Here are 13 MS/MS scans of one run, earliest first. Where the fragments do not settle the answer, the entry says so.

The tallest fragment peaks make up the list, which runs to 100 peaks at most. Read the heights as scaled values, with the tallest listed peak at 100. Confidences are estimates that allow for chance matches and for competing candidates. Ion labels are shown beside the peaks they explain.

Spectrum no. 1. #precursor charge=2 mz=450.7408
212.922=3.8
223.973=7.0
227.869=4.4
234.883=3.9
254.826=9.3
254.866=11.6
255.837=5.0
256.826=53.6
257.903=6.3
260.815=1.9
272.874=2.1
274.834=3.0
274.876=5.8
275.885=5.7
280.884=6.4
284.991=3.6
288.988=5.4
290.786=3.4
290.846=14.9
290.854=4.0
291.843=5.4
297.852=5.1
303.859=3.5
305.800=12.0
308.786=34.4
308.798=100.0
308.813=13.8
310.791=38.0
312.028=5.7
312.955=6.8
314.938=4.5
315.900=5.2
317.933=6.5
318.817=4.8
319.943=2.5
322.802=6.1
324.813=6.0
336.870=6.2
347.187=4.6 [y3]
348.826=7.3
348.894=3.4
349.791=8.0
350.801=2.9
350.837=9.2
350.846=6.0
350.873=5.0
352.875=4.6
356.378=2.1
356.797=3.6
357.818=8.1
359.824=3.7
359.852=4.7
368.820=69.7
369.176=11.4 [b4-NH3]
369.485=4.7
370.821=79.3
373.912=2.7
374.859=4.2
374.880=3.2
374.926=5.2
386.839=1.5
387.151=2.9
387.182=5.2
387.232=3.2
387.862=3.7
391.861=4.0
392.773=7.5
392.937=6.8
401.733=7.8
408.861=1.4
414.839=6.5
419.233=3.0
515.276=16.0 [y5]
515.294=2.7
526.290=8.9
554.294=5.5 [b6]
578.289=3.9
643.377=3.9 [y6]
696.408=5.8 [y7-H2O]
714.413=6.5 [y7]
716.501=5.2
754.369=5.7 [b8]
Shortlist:
- ADAKPAAEK - 55%

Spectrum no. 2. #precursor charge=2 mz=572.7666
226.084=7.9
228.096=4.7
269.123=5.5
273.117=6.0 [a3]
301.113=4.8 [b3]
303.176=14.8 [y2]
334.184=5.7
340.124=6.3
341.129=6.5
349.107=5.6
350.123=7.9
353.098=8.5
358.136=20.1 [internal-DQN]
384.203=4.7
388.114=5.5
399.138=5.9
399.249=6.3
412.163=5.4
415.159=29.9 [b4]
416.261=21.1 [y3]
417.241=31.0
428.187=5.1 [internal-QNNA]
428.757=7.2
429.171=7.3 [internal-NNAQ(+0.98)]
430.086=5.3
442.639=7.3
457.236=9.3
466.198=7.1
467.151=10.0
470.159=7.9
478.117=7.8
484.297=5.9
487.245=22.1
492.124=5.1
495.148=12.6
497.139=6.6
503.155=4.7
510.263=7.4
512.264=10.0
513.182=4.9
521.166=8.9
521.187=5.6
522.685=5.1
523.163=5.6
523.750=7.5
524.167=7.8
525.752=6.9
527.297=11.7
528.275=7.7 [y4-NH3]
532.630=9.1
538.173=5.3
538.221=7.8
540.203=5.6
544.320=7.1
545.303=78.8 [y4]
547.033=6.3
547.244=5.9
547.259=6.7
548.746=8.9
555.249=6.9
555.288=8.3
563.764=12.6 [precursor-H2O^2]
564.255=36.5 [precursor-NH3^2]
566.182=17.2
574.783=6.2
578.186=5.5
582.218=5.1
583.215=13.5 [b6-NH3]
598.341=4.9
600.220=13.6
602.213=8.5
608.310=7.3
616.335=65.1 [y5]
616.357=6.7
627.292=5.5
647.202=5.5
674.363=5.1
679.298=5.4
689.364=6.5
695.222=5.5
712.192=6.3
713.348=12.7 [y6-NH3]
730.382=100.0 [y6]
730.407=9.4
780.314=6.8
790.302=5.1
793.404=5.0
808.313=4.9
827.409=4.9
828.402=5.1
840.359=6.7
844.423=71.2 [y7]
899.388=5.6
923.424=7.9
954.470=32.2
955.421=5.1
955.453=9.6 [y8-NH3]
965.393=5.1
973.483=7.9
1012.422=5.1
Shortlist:
- GDQNNAQ(+0.98)LQR - 90%
- GDQNNAQLQ(+0.98)R - 5%
The site of the modification is ambiguous.
Monoisotopic mass: 1143.5269 Da
Bonds covered: 6 of 9
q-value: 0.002
Stretches of unproven order: G1-Q3, Q9-R10

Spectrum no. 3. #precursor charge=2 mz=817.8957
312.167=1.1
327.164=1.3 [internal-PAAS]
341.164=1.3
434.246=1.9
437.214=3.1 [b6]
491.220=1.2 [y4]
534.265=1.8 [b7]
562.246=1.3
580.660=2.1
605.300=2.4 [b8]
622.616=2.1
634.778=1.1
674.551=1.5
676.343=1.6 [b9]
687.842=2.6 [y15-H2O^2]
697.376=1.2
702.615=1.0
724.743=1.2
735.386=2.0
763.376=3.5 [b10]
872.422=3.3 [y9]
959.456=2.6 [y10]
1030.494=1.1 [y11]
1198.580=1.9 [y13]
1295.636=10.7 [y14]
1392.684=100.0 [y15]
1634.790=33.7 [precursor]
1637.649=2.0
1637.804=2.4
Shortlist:
- GGGAPPPAASPAAAANDSR - 90%
Monoisotopic mass: 1633.7808 Da
Bonds covered: 8 of 18
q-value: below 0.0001
Peptide ends: one end was not made by the enzyme
Stretches of unproven order: G1-A4, P11-A15, N16-R19

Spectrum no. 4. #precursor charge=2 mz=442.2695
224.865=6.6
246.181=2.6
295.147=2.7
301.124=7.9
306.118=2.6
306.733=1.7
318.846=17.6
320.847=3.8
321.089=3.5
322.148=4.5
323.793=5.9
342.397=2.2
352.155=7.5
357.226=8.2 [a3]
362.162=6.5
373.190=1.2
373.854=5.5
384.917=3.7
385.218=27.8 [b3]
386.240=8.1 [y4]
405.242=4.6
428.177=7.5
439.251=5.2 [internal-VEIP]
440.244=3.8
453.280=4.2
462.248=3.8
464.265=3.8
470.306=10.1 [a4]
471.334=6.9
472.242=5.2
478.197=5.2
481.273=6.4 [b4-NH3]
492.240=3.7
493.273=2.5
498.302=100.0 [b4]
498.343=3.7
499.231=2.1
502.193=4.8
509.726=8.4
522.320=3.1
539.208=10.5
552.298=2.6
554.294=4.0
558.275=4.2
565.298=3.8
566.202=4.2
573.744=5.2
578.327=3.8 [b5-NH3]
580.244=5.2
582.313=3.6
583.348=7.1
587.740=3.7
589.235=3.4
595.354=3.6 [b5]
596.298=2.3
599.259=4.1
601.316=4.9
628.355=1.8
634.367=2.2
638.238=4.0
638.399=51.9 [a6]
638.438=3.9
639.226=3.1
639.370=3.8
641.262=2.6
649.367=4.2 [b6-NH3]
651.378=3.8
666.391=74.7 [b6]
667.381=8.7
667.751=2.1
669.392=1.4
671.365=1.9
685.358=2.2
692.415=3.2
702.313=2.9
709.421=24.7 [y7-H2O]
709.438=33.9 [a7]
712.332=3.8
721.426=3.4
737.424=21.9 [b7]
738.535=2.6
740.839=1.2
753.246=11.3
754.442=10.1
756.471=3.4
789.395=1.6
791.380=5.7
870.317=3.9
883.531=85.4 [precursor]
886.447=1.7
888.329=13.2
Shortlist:
- RVEIPAAK - 99%
Monoisotopic mass: 882.5287 Da
Bonds covered: 5 of 7
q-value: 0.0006
Peptide ends: one end was not made by the enzyme
Stretches of unproven order: R1-E3

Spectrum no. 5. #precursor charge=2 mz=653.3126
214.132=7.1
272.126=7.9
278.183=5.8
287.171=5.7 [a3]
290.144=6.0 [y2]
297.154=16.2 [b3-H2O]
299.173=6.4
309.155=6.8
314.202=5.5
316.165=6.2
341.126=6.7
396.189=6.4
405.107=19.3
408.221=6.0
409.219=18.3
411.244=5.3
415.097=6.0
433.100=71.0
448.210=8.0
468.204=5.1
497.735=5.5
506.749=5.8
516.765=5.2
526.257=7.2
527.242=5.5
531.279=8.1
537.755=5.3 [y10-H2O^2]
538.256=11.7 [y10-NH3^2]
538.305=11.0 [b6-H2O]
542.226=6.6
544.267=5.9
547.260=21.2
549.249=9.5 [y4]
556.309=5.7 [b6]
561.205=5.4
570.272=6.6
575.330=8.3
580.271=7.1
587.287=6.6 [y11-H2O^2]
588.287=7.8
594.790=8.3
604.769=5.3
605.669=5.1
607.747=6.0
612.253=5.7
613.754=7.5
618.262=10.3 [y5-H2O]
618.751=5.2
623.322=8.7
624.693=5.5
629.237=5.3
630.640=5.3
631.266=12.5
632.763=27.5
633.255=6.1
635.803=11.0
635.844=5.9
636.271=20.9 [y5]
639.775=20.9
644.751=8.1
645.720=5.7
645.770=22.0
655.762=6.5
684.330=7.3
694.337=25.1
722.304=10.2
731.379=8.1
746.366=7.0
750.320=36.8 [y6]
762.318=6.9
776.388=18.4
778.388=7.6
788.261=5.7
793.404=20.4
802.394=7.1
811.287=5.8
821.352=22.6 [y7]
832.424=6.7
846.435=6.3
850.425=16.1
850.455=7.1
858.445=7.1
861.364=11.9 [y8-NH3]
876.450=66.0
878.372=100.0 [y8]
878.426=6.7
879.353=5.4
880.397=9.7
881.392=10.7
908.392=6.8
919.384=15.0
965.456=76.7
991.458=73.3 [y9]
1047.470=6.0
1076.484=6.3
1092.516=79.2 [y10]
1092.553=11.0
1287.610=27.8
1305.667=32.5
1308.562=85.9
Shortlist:
- NVTLGANSC(+57.02)VDR - 99%
Monoisotopic mass: 1304.6143 Da
Bonds covered: 8 of 11
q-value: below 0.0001
Peptide ends: one end was not made by the enzyme
Stretches of unproven order: N1-V2, C9-V10, D11-R12

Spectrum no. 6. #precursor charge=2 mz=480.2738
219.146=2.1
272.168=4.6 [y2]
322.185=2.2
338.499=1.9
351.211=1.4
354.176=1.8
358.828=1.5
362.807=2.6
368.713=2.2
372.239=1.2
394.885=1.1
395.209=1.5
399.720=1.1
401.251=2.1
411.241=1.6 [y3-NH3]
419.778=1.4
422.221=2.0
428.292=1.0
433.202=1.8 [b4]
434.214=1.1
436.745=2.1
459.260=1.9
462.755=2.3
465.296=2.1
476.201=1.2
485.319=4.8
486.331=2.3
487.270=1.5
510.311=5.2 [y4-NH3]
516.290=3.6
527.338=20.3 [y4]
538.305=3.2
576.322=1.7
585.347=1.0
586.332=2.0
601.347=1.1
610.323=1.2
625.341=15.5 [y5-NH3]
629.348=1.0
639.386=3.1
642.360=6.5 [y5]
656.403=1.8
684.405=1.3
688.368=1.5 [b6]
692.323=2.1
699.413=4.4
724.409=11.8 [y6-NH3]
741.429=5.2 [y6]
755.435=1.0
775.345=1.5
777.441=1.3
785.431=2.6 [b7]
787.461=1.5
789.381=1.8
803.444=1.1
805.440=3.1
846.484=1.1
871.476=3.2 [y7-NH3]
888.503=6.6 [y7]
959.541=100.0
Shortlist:
- AFVDVRPR - 99%
Monoisotopic mass: 958.5348 Da
Bonds covered: 6 of 7
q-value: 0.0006
Peptide ends: one end was not made by the enzyme
Stretches of unproven order: V5-R6

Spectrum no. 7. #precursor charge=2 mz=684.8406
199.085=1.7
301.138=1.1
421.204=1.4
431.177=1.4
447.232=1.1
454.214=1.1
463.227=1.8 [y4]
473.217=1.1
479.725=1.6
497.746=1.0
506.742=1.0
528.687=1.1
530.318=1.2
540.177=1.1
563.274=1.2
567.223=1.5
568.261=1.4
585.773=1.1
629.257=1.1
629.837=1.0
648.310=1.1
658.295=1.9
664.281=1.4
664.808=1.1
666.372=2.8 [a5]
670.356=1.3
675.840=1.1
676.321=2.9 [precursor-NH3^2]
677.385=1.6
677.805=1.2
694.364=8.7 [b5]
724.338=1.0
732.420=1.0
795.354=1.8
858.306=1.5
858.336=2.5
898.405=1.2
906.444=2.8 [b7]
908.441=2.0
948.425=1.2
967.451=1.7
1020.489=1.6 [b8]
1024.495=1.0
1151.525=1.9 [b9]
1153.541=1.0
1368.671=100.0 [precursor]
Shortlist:
- RFNIYPDNMAK - 60%

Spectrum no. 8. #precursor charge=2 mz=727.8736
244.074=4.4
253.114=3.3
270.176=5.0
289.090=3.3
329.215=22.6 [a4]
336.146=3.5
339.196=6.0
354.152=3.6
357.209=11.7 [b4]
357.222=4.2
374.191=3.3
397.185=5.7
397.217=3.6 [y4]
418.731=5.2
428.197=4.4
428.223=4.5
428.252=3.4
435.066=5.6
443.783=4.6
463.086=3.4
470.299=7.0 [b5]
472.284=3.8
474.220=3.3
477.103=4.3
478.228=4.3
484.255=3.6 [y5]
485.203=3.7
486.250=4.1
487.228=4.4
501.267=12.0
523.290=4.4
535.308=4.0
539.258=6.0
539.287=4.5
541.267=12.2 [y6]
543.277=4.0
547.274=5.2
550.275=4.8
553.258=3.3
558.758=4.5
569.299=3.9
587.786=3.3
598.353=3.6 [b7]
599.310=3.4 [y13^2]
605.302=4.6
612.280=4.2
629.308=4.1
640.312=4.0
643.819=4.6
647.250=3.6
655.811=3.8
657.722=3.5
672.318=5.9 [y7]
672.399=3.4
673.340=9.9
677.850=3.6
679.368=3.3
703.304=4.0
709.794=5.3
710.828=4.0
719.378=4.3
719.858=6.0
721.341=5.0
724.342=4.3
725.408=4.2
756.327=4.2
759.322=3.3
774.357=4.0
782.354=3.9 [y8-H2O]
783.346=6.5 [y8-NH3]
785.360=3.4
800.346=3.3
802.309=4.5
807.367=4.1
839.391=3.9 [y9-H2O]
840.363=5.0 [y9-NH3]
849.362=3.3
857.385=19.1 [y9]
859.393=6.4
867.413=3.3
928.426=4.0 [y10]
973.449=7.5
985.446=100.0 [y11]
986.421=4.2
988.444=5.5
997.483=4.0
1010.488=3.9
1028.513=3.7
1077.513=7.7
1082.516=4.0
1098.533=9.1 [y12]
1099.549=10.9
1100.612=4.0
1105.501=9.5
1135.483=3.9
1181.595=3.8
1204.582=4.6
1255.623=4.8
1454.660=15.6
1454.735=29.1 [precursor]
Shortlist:
- TVGVIGAGQMGSGIAH - 99%
Monoisotopic mass: 1453.7347 Da
Bonds covered: 9 of 15
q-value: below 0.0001
Peptide ends: one end was not made by the enzyme
Stretches of unproven order: T1-G3, G8-Q9, G13-H16

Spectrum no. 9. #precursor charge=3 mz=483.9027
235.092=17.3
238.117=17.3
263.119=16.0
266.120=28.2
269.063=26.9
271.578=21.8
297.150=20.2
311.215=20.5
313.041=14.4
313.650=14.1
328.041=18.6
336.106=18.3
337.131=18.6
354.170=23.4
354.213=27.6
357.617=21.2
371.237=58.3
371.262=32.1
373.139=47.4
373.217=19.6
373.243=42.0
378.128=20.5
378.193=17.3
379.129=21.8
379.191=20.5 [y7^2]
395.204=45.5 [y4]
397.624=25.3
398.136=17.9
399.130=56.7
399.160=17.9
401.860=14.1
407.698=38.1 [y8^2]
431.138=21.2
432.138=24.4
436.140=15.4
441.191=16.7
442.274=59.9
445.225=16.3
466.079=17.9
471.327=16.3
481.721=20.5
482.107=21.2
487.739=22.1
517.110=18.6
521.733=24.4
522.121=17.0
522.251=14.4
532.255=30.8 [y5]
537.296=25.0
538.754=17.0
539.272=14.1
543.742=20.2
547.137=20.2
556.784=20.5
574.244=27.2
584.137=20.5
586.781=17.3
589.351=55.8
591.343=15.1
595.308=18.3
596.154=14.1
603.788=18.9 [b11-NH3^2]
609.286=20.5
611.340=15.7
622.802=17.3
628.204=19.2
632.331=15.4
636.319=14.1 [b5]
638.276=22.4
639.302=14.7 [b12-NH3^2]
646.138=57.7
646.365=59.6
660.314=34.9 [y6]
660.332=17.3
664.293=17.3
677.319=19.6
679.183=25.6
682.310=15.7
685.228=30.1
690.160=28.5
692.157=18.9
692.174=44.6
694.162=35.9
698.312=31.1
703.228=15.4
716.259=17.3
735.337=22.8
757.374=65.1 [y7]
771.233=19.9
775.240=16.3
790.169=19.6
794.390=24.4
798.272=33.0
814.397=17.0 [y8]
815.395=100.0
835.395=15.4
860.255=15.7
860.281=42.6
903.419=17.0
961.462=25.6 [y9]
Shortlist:
- FNINFGPQHPAAH - 65%

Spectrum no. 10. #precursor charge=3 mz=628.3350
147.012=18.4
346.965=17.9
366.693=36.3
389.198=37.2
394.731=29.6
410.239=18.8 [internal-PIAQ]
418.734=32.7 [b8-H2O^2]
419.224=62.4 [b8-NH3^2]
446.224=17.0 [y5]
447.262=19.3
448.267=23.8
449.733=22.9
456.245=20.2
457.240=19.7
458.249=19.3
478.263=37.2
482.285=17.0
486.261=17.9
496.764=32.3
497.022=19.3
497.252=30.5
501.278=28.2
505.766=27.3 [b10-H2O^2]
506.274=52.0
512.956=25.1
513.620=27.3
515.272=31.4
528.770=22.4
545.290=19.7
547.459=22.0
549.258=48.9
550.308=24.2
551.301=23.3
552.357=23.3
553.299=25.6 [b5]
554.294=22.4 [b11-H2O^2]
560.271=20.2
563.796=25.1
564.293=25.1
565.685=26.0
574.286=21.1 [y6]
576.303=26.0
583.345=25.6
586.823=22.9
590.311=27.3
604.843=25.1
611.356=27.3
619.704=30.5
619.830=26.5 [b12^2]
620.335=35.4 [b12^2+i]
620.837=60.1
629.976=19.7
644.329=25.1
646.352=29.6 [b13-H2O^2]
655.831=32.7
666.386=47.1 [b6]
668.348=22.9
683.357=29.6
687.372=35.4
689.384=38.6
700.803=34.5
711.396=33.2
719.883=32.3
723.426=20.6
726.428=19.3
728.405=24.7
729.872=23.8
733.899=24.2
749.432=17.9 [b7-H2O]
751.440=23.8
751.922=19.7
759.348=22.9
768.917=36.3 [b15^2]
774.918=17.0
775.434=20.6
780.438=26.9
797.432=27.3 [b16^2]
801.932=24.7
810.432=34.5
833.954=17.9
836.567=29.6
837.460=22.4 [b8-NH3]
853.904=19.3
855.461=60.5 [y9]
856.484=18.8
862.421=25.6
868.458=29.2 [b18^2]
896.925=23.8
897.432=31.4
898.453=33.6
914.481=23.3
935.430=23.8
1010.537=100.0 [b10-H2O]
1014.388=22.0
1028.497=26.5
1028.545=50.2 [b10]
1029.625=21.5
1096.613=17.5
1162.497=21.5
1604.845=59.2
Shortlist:
- IARPDLTSSSPIAQVGAAE - 99%
Monoisotopic mass: 1881.9796 Da
Bonds covered: 9 of 18
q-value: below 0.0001
Peptide ends: one end was not made by the enzyme
Stretches of unproven order: I1-D5, T7-S10, P11-I12

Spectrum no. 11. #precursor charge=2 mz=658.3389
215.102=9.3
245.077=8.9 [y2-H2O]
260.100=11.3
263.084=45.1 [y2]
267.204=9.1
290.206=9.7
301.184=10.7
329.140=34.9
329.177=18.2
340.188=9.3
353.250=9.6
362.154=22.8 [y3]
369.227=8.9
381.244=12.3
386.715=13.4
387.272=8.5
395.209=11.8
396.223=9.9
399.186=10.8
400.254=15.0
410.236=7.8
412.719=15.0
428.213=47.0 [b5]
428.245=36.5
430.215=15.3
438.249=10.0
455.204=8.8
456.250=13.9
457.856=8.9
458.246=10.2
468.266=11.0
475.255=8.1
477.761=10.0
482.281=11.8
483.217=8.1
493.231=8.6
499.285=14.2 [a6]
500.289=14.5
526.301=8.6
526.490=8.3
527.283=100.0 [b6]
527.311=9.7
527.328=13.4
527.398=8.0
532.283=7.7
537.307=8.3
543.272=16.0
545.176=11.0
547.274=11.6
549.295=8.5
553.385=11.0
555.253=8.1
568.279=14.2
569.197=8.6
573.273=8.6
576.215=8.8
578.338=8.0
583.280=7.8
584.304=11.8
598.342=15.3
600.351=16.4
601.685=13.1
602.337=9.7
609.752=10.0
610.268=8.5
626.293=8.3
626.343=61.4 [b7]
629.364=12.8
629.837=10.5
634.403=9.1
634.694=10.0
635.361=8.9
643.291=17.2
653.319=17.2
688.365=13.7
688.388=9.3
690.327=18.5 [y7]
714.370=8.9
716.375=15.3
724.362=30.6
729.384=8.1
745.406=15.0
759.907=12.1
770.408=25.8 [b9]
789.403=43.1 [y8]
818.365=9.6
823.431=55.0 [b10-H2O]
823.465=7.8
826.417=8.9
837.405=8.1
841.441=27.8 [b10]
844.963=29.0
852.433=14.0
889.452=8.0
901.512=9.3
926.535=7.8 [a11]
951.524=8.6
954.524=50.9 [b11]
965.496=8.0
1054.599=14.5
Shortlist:
- VADAAVVGSALVDE - 99%
Monoisotopic mass: 1314.6667 Da
Bonds covered: 7 of 13
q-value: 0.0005
Peptide ends: one end was not made by the enzyme
Stretches of unproven order: V1-A5, G8-S9, D13-E14

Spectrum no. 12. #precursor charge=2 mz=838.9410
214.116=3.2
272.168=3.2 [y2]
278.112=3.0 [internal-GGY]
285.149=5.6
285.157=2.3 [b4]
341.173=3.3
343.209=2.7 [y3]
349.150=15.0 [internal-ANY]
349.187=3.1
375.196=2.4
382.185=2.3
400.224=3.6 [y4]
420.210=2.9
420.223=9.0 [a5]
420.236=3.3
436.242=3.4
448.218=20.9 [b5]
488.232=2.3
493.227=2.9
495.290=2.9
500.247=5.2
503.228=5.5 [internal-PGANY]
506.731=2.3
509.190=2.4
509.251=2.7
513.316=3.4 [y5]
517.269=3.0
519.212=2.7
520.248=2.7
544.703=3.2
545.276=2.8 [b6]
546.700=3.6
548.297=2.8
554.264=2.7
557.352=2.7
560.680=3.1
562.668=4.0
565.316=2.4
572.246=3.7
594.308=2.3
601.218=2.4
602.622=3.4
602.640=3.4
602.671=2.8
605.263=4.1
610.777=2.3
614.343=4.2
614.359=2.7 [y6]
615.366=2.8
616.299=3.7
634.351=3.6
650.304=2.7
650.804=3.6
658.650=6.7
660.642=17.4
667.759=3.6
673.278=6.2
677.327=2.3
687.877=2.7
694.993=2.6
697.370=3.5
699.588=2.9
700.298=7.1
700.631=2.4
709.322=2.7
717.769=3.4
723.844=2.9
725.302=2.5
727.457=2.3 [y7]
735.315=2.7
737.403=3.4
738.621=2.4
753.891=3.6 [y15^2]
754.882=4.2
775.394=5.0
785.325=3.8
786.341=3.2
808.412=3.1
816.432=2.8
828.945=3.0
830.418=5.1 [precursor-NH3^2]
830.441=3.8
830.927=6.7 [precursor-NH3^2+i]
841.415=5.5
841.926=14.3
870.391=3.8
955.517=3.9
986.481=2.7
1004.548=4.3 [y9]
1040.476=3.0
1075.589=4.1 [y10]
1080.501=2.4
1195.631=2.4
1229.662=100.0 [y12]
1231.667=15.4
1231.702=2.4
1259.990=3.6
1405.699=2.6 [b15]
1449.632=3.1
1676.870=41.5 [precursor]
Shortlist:
- AVGGYPGANYLTLGAPR - 99%
Monoisotopic mass: 1675.8682 Da
Bonds covered: 12 of 16
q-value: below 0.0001
Peptide ends: one end was not made by the enzyme
Stretches of unproven order: A1-V2, N9-Y10, P16-R17

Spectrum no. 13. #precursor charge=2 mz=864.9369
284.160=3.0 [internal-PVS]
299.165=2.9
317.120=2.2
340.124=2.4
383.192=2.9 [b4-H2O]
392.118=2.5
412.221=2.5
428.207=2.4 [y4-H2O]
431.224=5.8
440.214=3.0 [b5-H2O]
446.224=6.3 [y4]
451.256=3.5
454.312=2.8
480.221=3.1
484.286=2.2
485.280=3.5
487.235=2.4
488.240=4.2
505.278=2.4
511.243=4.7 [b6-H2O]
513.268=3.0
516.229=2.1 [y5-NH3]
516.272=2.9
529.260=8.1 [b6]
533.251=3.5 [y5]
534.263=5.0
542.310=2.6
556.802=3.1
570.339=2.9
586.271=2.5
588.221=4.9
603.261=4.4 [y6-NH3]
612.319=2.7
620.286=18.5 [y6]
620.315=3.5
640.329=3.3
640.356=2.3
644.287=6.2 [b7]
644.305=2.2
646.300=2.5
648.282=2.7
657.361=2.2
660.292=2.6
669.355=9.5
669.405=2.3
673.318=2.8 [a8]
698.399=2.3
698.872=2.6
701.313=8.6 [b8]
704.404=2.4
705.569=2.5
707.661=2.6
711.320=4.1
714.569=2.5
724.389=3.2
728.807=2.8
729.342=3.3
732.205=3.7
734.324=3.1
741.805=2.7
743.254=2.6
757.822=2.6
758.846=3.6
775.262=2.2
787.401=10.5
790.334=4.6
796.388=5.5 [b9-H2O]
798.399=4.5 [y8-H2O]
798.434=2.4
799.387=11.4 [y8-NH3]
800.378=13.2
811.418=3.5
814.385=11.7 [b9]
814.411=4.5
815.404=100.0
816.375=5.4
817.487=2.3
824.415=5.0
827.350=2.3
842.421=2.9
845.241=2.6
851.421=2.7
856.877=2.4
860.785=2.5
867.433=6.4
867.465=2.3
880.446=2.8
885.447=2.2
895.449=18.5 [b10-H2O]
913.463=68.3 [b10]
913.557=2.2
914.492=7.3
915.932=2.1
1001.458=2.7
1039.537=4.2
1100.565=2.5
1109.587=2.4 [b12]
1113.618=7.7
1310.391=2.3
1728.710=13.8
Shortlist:
- LADTGADGLVPVSSLGQE - 90%
Monoisotopic mass: 1727.8578 Da
Bonds covered: 8 of 17
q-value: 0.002
Peptide ends: one end was not made by the enzyme
Stretches of unproven order: L1-A6, P11-V12, L15-E18

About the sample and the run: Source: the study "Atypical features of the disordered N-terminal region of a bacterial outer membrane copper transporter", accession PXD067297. The sample under study is from Caulobacter vibrioides NA1000. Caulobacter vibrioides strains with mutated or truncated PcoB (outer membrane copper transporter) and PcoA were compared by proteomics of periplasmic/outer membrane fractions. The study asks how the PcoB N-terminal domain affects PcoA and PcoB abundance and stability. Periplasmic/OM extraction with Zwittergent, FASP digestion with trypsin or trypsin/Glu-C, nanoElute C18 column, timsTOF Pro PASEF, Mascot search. Recorded for this sample: strain: NA1000; medium: PYE. The peptides result from digestion with trypsin. Acquisition instrument: timsTOF Pro.